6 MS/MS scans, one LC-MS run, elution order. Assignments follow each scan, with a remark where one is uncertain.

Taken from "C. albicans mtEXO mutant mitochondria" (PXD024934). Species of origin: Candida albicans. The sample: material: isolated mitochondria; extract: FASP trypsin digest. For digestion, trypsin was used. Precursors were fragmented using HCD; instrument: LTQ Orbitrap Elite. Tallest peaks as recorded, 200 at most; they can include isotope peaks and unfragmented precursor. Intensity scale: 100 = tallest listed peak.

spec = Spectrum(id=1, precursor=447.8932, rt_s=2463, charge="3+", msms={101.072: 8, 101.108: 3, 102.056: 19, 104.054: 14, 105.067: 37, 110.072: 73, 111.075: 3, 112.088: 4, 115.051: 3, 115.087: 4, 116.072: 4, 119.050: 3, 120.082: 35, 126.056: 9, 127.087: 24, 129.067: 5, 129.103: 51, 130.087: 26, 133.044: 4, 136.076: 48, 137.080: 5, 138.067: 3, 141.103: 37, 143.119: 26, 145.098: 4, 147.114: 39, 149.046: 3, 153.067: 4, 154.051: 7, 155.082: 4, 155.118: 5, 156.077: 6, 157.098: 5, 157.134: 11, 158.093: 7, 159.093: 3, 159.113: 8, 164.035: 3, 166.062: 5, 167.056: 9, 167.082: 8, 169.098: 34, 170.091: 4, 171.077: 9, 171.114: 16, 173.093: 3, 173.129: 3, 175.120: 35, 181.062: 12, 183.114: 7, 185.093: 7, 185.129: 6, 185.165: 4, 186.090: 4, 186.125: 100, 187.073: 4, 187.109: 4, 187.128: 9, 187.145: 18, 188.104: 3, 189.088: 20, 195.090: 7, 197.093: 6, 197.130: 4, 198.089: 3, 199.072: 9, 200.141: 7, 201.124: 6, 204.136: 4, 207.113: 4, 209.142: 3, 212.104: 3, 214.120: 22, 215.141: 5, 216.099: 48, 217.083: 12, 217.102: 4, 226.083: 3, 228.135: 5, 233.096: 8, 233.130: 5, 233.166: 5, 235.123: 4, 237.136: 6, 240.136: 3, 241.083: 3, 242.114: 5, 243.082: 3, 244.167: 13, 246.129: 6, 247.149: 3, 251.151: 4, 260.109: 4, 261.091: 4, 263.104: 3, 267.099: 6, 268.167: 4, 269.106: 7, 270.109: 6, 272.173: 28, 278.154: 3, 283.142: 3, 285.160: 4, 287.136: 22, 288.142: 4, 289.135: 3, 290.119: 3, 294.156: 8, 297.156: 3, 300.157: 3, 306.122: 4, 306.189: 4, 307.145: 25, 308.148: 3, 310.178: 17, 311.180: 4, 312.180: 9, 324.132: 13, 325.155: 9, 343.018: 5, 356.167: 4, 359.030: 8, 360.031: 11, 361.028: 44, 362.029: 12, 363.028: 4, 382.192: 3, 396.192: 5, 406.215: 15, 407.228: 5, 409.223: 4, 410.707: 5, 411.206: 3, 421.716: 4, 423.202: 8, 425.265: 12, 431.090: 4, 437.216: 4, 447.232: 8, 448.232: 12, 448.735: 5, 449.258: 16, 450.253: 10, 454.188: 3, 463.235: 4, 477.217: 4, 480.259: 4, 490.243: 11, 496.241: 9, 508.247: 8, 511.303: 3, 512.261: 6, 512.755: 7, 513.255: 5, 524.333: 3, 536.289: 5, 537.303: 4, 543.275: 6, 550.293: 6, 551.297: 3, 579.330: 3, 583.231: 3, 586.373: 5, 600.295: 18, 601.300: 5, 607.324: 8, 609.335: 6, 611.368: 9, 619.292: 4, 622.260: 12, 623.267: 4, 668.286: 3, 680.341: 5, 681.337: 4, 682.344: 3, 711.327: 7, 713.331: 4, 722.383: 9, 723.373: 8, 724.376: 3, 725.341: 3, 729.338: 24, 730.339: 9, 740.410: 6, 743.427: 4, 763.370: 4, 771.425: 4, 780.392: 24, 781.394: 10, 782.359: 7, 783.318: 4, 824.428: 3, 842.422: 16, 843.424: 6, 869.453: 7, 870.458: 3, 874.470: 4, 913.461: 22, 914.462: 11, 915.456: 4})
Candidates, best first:
1) NVSQAIEGHVC(cam)K (prob. 0.99)
Modifications: carbamidomethylation on C11
Precursor mass error: +5.3 ppm
Bonds covered: 9 of 11
Neutral mass: 1340.658 Da
Identified fragments: 101.072 imm Q, 101.108 imm K, 102.056 imm E, 110.072 imm H, 111.075 imm H+i, 129.103 y1-H2O, 130.087 y1-NH3, 133.044 imm C(cam), 147.114 y1, 186.125 a2, 187.128 a2+i, 197.093 b2-NH3, 214.120 b2, 283.142 b3-H2O, 287.136 internal SQA, 288.142 internal SQA+i, 289.135 y2-H2O, 290.119 y2-NH3, 294.156 internal GHV, 300.157 internal IEG, 306.122 internal EGH-H2O, 307.145 y2, 308.148 y2+i, 324.132 internal EGH, 356.167 y6-H2O²⁺, 406.215 y3, 421.716 y7²⁺, 423.202 internal EGHV, 437.216 internal IEGH, 454.188 internal GHVC(cam), 512.261 y9-H2O²⁺, 512.755 y9-NH3²⁺, 513.255 y9-NH3²⁺+i, 543.275 y4, 600.295 y5, 601.300 y5+i, 711.327 y6-H2O, 729.338 y6, 730.339 y6+i, 842.422 y7, 843.424 y7+i, 913.461 y8, 914.462 y8+i
Probable co-eluting peptide: IGNLGEYK, 2+, precursor 447.24. Ions: 171.114 b2, 285.160 b3, 310.178 y2, 496.241 y4, 723.373 y6, 780.392 y7

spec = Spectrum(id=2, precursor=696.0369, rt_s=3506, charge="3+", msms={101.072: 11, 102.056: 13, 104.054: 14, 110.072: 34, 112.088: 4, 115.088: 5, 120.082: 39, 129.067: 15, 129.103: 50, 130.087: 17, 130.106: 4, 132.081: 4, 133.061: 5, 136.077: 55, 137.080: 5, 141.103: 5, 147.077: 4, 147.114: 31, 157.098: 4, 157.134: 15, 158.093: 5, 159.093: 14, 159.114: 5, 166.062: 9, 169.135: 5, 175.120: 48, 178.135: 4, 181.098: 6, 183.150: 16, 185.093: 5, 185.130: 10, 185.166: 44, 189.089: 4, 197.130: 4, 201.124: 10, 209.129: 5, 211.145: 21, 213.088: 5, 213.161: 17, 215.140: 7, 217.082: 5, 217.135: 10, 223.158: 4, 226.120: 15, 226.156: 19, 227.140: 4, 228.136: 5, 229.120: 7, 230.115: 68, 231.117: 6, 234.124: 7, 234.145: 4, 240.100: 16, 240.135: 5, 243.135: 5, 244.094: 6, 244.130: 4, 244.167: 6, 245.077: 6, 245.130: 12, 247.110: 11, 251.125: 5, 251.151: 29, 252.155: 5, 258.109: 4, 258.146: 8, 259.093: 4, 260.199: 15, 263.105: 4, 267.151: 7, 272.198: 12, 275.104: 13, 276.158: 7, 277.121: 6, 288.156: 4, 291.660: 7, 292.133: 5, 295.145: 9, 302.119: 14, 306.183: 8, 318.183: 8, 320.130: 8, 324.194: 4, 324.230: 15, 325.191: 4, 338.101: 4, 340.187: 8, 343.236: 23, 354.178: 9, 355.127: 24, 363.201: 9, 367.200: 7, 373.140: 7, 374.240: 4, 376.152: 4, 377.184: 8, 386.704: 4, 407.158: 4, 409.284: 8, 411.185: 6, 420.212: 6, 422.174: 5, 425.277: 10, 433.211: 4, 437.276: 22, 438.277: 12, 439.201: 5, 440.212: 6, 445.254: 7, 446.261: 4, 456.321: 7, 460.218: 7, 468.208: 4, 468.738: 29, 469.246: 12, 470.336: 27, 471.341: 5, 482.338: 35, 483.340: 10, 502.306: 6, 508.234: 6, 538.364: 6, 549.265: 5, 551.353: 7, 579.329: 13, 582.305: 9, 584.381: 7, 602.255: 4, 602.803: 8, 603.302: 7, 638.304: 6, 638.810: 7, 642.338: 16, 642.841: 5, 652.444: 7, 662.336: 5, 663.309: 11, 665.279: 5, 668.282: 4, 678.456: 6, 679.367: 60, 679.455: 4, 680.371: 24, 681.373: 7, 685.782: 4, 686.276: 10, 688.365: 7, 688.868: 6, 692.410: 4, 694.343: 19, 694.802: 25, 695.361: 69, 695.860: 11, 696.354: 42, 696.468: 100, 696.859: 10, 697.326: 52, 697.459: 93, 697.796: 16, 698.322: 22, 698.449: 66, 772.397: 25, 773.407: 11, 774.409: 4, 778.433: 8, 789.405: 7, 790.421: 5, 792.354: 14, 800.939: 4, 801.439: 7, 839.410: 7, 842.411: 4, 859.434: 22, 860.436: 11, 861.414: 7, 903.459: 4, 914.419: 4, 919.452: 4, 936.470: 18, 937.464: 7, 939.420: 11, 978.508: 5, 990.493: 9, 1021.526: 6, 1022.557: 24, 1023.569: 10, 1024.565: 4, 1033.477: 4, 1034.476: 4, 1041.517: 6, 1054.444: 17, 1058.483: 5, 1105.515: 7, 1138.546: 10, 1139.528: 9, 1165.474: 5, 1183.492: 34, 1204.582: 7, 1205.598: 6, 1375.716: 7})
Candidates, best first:
1) EQDLPKPQQPFVPHGNVR (prob. 0.99)
Modifications: none
Precursor mass error: +6.4 ppm
Bonds covered: 11 of 17
Neutral mass: 2085.089 Da
Identified fragments: 101.072 imm Q, 102.056 a1, 110.072 imm H, 112.088 imm R-NH3, 120.082 imm F, 158.093 y1-NH3, 175.120 y1, 230.115 a2, 231.117 a2+i, 240.100 b2-H2O, 258.109 b2, 291.660 y5²⁺, 340.187 y6²⁺, 354.178 internal PQQ, 355.127 b3-H2O, 373.140 b3, 445.254 y4, 446.261 y4+i, 468.208 b4-H2O, 468.738 b8²⁺, 579.329 internal PKPQQ, 582.305 y5, 662.336 y6-NH3, 679.367 y6, 680.371 y6+i, 681.373 y6+2i, 688.365 y12²⁺, 688.868 y12²⁺+i, 694.343 b6-NH3, 778.433 y7, 790.421 b7-H2O, 800.939 y14²⁺, 801.439 y14²⁺+i, 919.452 b8-NH3, 936.470 b8, 1022.557 y9, 1023.569 y9+i, 1024.565 y9+2i, 1375.716 y12

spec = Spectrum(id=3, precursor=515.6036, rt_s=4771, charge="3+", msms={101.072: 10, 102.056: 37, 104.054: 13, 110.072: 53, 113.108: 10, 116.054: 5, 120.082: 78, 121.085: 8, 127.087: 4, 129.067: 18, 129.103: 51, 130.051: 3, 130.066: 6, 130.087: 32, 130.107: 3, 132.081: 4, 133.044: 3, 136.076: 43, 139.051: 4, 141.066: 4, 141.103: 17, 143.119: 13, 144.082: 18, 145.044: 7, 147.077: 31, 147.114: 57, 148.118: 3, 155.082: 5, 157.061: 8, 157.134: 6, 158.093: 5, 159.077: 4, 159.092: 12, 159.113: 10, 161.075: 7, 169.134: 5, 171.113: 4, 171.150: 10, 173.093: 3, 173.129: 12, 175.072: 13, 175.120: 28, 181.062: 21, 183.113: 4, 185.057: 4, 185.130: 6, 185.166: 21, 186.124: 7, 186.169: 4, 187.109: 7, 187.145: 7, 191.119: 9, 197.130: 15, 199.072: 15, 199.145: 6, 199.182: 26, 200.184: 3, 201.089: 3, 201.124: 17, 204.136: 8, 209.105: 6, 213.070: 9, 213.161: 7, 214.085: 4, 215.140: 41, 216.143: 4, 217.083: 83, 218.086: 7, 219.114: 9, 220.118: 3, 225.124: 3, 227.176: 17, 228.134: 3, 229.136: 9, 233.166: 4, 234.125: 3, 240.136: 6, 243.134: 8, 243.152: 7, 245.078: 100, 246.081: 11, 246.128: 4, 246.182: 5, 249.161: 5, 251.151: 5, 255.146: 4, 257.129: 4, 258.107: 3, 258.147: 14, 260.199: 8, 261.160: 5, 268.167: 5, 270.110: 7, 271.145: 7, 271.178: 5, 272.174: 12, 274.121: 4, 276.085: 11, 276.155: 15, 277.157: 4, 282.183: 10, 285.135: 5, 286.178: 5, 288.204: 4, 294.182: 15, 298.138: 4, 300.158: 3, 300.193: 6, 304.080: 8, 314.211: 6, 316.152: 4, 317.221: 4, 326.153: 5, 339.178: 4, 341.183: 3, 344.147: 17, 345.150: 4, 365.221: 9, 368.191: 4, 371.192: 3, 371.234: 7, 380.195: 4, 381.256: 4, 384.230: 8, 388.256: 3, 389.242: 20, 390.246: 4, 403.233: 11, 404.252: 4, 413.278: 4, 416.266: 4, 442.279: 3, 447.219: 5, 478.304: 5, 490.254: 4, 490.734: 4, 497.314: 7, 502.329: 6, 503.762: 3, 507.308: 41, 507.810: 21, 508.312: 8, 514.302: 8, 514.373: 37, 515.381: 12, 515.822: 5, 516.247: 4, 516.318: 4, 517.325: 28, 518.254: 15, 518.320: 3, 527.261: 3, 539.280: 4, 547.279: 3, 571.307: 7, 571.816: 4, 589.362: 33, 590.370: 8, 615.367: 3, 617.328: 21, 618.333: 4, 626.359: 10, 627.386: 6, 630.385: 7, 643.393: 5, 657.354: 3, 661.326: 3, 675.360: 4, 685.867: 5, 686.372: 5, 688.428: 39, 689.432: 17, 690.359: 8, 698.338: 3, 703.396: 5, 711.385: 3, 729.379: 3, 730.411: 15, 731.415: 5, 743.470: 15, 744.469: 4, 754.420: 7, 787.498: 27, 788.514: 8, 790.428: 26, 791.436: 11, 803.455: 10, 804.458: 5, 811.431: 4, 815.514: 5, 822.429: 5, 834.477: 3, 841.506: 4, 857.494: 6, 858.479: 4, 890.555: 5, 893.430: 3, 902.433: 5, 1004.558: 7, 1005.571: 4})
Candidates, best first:
1) SSGTAHFLEHLAFK (prob. 0.99)
Modifications: none
Precursor mass error: +6.9 ppm
Bonds covered: 11 of 13
Neutral mass: 1543.789 Da
Identified fragments: 102.056 imm E, 110.072 imm H, 120.082 imm F, 121.085 imm F+i, 129.103 y1-H2O, 130.087 y1-NH3, 147.077 a2, 147.114 y1, 148.118 y1+i, 157.061 b2-H2O, 175.072 b2, 183.113 y3²⁺, 214.085 b3-H2O, 294.182 y2, 365.221 y3, 478.304 y4, 571.307 y9²⁺, 615.367 y5, 657.354 y11²⁺, 685.867 y12²⁺, 686.372 y12²⁺+i, 729.379 y13²⁺, 857.494 y7, 1004.558 y8
Probable co-eluting peptide: DEVVSILEK, 2+, precursor 516.29. Ions: 245.078 b2, 276.155 y2, 344.147 b3, 389.242 y3, 502.329 y4, 589.362 y5, 688.428 y6, 787.498 y7

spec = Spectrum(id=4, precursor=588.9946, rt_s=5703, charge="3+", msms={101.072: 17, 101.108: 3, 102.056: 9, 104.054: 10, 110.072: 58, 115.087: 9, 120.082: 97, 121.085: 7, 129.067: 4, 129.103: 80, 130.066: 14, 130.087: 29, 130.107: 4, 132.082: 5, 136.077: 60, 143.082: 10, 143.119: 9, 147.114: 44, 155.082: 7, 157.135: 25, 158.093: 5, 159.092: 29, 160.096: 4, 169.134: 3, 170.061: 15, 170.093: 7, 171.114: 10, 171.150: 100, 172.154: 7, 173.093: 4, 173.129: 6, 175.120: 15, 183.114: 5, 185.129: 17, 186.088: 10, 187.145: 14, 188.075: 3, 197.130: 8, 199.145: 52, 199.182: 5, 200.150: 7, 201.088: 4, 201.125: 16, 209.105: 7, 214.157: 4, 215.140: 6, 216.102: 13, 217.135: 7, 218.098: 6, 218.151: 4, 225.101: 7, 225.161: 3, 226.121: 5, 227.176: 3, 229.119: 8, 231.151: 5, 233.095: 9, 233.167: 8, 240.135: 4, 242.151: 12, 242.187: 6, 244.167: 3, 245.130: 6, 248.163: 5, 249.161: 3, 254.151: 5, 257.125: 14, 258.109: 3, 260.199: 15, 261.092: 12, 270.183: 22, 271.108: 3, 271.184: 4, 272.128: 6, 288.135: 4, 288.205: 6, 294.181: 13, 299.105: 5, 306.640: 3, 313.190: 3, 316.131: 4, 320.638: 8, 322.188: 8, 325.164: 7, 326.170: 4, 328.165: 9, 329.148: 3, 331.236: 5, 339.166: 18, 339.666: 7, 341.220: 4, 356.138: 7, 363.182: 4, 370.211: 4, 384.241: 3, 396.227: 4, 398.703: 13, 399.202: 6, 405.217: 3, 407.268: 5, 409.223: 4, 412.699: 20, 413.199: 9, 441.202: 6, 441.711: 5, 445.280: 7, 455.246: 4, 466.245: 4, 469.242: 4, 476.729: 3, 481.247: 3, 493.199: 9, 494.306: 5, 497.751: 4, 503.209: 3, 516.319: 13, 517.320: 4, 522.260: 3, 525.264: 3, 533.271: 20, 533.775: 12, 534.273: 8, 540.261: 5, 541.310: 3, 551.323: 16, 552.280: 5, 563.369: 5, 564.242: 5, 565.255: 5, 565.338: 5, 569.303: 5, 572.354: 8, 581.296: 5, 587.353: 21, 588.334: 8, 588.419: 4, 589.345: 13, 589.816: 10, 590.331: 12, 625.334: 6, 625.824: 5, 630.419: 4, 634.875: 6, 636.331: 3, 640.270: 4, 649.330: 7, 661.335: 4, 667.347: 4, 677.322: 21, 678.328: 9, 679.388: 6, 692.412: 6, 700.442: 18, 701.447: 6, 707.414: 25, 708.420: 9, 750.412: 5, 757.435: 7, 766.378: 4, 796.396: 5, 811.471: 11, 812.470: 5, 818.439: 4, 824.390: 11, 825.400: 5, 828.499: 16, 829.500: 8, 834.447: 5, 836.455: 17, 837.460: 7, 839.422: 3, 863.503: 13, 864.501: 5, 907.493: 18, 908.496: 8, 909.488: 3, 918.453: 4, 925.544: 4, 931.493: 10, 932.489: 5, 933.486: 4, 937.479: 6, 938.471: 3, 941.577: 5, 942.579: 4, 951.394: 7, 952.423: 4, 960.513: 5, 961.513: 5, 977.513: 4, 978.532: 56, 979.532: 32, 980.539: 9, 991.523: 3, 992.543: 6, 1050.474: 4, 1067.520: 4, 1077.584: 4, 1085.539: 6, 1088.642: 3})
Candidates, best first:
1) IAHSMHFIQLAANALK (prob. 0.99)
Modifications: none
Precursor mass error: +6.5 ppm
Bonds covered: 14 of 15
Neutral mass: 1763.962 Da
Identified fragments: 101.072 imm Q, 101.108 imm K, 104.054 imm M, 110.072 imm H, 120.082 imm F, 121.085 imm F+i, 129.103 y1-H2O, 130.087 y1-NH3, 130.107 y1-H2O+i, 147.114 y1, 157.135 a2, 185.129 b2, 242.187 y2-H2O, 257.125 internal AAN, 260.199 y2, 294.181 y6²⁺, 313.190 internal QLA, 322.188 b3, 328.165 internal AANA, 331.236 y3, 339.166 b6²⁺, 339.666 b6²⁺+i, 370.211 internal LAAN, 409.223 b4, 412.699 b7²⁺, 413.199 b7²⁺+i, 445.280 y4, 469.242 b8²⁺, 493.199 internal HSMH, 503.209 internal SMHF, 516.319 y5, 517.320 y5+i, 533.271 b9²⁺, 533.775 b9²⁺+i, 534.273 b9²⁺+2i, 540.261 b5, 581.296 b10-NH3²⁺, 587.353 y6, 625.334 b11²⁺, 649.330 a6, 677.322 b6, 678.328 b6+i, 700.442 y7, 701.447 y7+i, 796.396 a7, 811.471 y8-NH3, 812.470 y8-NH3+i, 824.390 b7, 825.400 b7+i, 828.499 y8, 829.500 y8+i, 909.488 a8, 937.479 b8, 941.577 y9, 942.579 y9+i, 1088.642 y10
Probable co-eluting peptide: VVAAEGVGSLFK, 2+, precursor 588.84. Ions: 199.145 b2, 270.183 b3, 341.220 b4, 407.268 y3, 551.323 y5, 707.414 y7, 836.455 y8, 907.493 y9, 978.532 y10

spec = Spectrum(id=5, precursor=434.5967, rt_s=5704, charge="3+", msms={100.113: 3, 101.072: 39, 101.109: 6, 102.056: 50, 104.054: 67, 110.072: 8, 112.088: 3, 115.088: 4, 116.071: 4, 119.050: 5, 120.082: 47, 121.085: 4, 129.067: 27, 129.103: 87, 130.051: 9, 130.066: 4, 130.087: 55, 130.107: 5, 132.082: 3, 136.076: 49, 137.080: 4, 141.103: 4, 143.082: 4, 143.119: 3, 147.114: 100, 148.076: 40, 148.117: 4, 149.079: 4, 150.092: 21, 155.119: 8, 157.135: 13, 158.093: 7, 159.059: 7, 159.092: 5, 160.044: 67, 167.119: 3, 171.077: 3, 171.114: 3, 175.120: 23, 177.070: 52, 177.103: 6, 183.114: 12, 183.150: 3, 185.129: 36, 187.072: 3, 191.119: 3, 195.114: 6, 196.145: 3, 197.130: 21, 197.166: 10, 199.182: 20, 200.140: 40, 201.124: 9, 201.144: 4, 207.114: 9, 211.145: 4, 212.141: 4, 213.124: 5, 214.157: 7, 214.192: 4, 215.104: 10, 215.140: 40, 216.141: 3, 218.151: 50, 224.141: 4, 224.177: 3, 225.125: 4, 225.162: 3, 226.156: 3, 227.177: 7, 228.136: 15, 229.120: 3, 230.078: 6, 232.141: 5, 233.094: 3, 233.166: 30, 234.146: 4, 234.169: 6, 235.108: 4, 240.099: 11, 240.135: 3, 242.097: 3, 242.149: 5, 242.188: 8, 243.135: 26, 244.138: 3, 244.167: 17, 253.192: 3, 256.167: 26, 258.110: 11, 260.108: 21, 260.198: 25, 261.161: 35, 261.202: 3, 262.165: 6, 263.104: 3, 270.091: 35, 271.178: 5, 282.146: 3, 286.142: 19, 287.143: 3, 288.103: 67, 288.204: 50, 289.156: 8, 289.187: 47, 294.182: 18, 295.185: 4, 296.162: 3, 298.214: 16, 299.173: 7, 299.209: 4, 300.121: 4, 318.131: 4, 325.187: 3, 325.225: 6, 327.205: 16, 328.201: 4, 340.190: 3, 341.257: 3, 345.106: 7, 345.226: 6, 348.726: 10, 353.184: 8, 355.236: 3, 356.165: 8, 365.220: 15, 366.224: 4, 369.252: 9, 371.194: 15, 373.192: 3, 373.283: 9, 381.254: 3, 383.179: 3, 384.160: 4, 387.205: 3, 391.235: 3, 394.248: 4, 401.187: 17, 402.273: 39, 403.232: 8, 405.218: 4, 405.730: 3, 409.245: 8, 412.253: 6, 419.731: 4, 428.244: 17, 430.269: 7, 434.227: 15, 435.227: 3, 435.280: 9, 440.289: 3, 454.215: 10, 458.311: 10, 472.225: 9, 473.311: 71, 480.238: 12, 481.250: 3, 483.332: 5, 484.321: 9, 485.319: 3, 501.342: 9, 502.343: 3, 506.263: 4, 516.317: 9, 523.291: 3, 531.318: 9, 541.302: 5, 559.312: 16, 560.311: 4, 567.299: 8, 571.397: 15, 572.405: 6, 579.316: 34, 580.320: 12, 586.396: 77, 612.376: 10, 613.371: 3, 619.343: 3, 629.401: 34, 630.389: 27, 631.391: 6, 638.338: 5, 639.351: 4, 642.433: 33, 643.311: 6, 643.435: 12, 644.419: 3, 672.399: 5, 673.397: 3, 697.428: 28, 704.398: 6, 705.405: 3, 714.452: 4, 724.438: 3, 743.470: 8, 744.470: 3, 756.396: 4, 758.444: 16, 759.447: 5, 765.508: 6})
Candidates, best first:
1) KISTELEQLLK (prob. 0.90)
Modifications: none
Precursor mass error: +6.2 ppm
Bonds covered: 8 of 10
Neutral mass: 1300.768 Da
Identified fragments: 101.072 imm Q, 101.109 a1, 102.056 imm E, 129.103 y1-H2O, 130.087 y1-NH3, 147.114 y1, 148.117 y1+i, 214.192 a2, 224.177 b2-H2O, 225.162 b2-NH3, 242.188 b2, 260.198 y2, 261.202 y2+i, 373.283 y3, 402.273 a4, 412.253 b4-H2O, 428.244 y7-NH3²⁺, 430.269 b4, 483.332 y4-H2O, 501.342 y4, 502.343 y4+i, 531.318 a5, 541.302 b5-H2O, 559.312 b5, 560.311 b5+i, 612.376 y5-H2O, 630.389 y5, 631.391 y5+i, 672.399 b6, 673.397 b6+i, 743.470 y6, 744.470 y6+i

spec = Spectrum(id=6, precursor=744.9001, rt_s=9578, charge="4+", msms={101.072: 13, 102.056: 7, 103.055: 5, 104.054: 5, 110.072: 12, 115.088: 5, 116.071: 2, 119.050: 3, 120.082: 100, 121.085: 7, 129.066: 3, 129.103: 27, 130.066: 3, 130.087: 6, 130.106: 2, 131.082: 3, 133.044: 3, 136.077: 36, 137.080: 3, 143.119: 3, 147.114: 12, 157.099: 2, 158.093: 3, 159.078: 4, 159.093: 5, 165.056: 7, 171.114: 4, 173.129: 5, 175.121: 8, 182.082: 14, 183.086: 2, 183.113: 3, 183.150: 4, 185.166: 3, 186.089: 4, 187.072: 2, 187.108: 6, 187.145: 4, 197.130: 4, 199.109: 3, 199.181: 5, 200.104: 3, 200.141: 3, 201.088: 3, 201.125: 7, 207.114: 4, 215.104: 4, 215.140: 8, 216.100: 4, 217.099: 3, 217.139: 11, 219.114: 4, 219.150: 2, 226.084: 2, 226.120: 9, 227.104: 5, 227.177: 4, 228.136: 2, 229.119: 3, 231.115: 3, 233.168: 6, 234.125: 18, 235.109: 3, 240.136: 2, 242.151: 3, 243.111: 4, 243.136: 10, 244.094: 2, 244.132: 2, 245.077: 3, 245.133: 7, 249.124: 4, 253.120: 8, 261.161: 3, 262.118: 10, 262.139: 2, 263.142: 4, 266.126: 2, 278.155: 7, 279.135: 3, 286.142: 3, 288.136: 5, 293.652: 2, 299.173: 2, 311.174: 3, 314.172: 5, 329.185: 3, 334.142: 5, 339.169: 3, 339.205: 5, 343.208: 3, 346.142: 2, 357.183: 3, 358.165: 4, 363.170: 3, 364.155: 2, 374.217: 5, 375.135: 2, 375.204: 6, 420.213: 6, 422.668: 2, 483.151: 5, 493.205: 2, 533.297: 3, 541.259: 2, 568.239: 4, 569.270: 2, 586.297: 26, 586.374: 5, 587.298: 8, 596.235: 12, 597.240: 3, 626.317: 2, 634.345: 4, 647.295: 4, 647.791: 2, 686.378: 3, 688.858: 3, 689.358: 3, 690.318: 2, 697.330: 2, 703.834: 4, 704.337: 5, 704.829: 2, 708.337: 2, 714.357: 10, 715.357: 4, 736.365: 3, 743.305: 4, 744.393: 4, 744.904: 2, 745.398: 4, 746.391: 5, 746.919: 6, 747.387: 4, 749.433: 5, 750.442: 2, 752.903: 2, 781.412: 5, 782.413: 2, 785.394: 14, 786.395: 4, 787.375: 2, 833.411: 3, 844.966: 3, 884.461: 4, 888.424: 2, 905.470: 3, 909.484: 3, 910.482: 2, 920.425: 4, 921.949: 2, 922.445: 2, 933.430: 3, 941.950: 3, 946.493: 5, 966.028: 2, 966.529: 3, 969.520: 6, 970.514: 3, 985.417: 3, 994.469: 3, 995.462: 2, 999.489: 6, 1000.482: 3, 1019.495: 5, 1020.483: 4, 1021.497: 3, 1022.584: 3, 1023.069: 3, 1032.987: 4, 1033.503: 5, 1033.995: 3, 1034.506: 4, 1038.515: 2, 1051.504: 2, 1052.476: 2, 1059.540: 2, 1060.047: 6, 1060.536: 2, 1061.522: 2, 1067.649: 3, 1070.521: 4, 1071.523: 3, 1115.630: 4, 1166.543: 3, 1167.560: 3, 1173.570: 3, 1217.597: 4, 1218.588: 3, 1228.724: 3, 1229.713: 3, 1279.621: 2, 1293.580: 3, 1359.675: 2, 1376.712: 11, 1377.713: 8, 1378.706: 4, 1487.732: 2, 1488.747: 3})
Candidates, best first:
1) GTFTDVSPQLLEALKPIQEQFTISADK (prob. 0.60)
Neutral mass: 2975.571 Da
Identified fragments: 101.072 imm Q, 102.056 imm E, 120.082 imm F, 121.085 imm F+i, 129.103 y1-H2O, 130.087 y1-NH3, 130.106 y1-H2O+i, 131.082 a2, 147.114 y1, 159.078 b2, 244.132 y2-H2O, 262.139 y2, 278.155 a3, 288.136 b3-H2O, 314.172 internal LEA, 339.205 internal PQL, 346.142 internal FTD-H2O, 364.155 internal FTD, 420.213 y4, 533.297 y5, 634.345 y6, 688.858 y12²⁺, 689.358 y12²⁺+i, 690.318 b7-H2O, 744.904 p⁴⁺, 752.903 y13²⁺, 781.412 y7, 782.413 y7+i, 787.375 b8-H2O, 844.966 y15²⁺, 909.484 y8, 910.482 y8+i, 933.430 b9, 966.028 y17²⁺, 966.529 y17²⁺+i, 1022.584 y18²⁺, 1038.515 y9, 1359.675 b13, 1376.712 y12, 1377.713 y12+i, 1378.706 y12+2i